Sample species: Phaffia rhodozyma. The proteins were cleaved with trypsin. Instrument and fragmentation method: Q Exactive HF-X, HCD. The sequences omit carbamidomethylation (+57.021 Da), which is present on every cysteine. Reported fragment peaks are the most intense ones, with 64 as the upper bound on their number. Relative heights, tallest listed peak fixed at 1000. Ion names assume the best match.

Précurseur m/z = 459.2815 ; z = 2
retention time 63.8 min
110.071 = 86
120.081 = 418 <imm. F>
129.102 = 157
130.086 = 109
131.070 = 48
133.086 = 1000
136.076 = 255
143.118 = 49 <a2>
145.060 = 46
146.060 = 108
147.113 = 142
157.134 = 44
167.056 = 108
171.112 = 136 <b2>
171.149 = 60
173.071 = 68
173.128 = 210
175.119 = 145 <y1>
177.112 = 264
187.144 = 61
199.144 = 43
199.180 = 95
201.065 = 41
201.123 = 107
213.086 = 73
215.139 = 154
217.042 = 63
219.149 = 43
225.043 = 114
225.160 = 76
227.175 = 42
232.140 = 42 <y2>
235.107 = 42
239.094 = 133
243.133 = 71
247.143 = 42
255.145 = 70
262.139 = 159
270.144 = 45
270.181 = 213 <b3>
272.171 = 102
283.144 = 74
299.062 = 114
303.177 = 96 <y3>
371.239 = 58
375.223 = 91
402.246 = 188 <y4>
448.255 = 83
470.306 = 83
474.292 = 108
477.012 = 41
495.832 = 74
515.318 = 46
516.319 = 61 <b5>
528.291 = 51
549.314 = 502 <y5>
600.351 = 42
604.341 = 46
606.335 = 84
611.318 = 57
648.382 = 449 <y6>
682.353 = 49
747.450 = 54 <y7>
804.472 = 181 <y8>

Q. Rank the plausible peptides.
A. LGVVFVAGR (99%)

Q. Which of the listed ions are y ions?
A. y1, y2, y3, y4, y5, y6, y7 and y8.

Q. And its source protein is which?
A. Exosomal 3'-5' exoribonuclease complex, subunit Rrp44/Dis3 (A0A0F7SED1), residues 876 to 884.

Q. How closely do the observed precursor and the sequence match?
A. The calculated value is m/z 459.2820, and the resulting error is -1.1 ppm.

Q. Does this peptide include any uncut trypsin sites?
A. No, none.